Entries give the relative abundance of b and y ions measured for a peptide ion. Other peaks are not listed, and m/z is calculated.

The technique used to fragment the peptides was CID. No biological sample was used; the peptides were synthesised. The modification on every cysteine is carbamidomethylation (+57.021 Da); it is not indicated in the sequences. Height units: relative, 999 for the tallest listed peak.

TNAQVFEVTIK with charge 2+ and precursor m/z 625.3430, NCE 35
216.098  190 (b2)
260.197  30 (y2)
287.135  160 (b3)
361.245  210 (y3)
415.194  140 (b4)
460.313  140 (y4)
482.279  20 (y8 2+)
514.262  280 (b5)
517.798  70 (y9 2+)
574.819  30 (y10 2+)
589.356  180 (y5)
661.330  50 (b6)
736.424  999 (y6)
790.373  50 (b7)
835.492  579 (y7)
889.441  120 (b8)
963.551  390 (y8)
990.489  30 (b9)
1034.588  569 (y9)
1103.573  30 (b10)

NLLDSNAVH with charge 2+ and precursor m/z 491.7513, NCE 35
156.077  10 (y1)
228.134  320 (b2)
326.182  20 (y3)
341.218  340 (b3)
378.188  30 (y7 2+)
434.730  160 (y8 2+)
440.225  40 (y4)
456.245  80 (b4)
527.257  110 (y5)
543.277  10 (b5)
642.284  639 (y6)
755.368  999 (y7)
827.426  10 (b8)

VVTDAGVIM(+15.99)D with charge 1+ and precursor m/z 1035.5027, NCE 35
394.164  170 (y3)
415.219  50 (b4)
486.256  20 (b5)
493.233  30 (y4)
543.277  180 (b6)
550.254  160 (y5)
621.291  230 (y6)
642.346  879 (b7)
736.318  170 (y7)
755.430  999 (b8)
837.366  450 (y8)
902.465  699 (b9)

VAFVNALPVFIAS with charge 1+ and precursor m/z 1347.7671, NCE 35
602.330  30 (b6)
633.361  659 (y6)
715.414  270 (b7)
746.445  140 (y7)
812.466  40 (b8)
817.482  40 (y8)
911.535  170 (b9)
931.525  60 (y9)
1030.593  70 (y10)
1058.603  639 (b10)
1171.687  999 (b11)
1177.662  70 (y11)
1242.724  899 (b12)

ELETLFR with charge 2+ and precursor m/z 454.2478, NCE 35
175.119  200 (y1)
243.134  40 (b2)
322.187  999 (y2)
333.184  70 (y5 2+)
372.177  20 (b3)
435.271  430 (y3)
473.224  20 (b4)
536.319  440 (y4)
586.308  20 (b5)
665.362  160 (y5)

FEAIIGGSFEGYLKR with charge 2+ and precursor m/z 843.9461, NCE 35
277.118  130 (b2)
303.214  20 (y2)
348.155  240 (b3)
416.298  60 (y3)
461.239  140 (b4)
500.267  10 (y8 2+)
528.777  20 (y9 2+)
557.288  60 (y10 2+)
574.324  40 (b5)
579.361  20 (y4)
613.830  90 (y11 2+)
631.345  20 (b6)
636.383  180 (y5)
670.372  70 (y12 2+)
688.366  10 (b7)
705.891  260 (y13 2+)
765.425  70 (y6)
770.412  40 (y14 2+)
775.398  20 (b8)
912.494  100 (y7)
999.526  80 (y8)
1051.510  30 (b10)
1056.547  240 (y9)
1113.569  999 (y10)
1226.653  470 (y11)
1271.594  20 (b12)
1339.737  40 (y12)
1384.678  10 (b13)
1410.774  30 (y13)
1512.773  10 (b14)

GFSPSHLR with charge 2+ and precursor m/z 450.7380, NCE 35
175.119  40 (y1)
205.097  140 (b2)
256.651  30 (y4 2+)
288.203  40 (y2)
292.129  170 (b3)
305.177  490 (y5 2+)
348.693  999 (y6 2+)
422.227  40 (y7 2+)
425.262  50 (y3)
512.294  70 (y4)
609.347  729 (y5)
613.273  20 (b6)
696.379  280 (y6)
726.357  30 (b7)

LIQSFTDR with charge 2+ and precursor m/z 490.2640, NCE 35
175.119  20 (y1)
227.175  340 (b2)
269.635  20 (y4 2+)
290.146  40 (y2)
355.234  260 (b3)
377.180  519 (y6 2+)
391.194  160 (y3)
433.722  140 (y7 2+)
442.266  60 (b4)
538.262  110 (y4)
589.334  50 (b5)
625.294  470 (y5)
690.382  20 (b6)
753.353  999 (y6)
866.437  20 (y7)

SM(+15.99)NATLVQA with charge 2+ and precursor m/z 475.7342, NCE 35
218.114  232 (y2)
235.075  46 (b2)
317.182  186 (y3)
349.118  232 (b3)
420.155  279 (b4)
430.266  999 (y4)
521.202  232 (b5)
531.314  116 (y5)
602.351  325 (y6)
634.286  348 (b6)
716.394  70 (y7)
733.355  464 (b7)
861.413  46 (b8)

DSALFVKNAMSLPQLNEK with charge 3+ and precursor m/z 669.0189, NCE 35
274.103  10 (b3)
364.701  210 (y6 2+)
387.187  20 (b4)
390.198  30 (y3)
421.243  40 (y7 2+)
438.235  10 (b8 2+)
464.759  30 (y8 2+)
473.753  70 (b9 2+)
503.282  30 (y4)
530.279  20 (y9 2+)
534.256  40 (b5)
539.273  90 (b10 2+)
565.797  20 (y10 2+)
582.790  150 (b11 2+)
631.341  110 (y5)
633.324  90 (b6)
639.332  270 (b12 2+)
686.866  20 (y12 2+)
687.858  20 (b13 2+)
728.394  999 (y6)
736.401  40 (y13 2+)
751.887  120 (b14 2+)
761.419  20 (b7)
808.429  50 (b15 2+)
809.935  140 (y14 2+)
841.478  50 (y7)
865.451  20 (b16 2+)
866.477  30 (y15 2+)
875.462  100 (b8)
901.995  60 (y16 2+)
928.510  150 (y8)
929.972  80 (b17 2+)
946.499  70 (b9)
1077.540  40 (b10)
1130.587  10 (y10)
1164.572  30 (b11)
1277.656  40 (b12)

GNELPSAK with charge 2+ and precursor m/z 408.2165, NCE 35
147.113  30 (y1)
172.072  260 (b2)
201.621  10 (y4 2+)
218.150  30 (y2)
301.114  320 (b3)
305.182  50 (y3)
379.706  100 (y7 2+)
402.235  999 (y4)
414.198  80 (b4)
511.251  20 (b5)
515.319  589 (y5)
644.361  519 (y6)
669.320  30 (b7)

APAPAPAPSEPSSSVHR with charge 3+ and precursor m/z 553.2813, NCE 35
169.097  50 (b2)
240.134  110 (b3)
312.178  20 (y2)
337.187  40 (b4)
385.201  480 (y7 2+)
408.224  90 (b5)
411.246  30 (y3)
498.278  50 (y4)
541.765  130 (y10 2+)
576.314  140 (b7)
577.283  30 (y11 2+)
585.310  80 (y5)
625.810  250 (y12 2+)
661.328  70 (y13 2+)
672.342  50 (y6)
673.367  10 (b8)
709.855  999 (y14 2+)
742.362  50 (b16 2+)
745.373  400 (y15 2+)
760.399  30 (b9)
769.395  200 (y7)
889.441  270 (b10)
1082.522  20 (y10)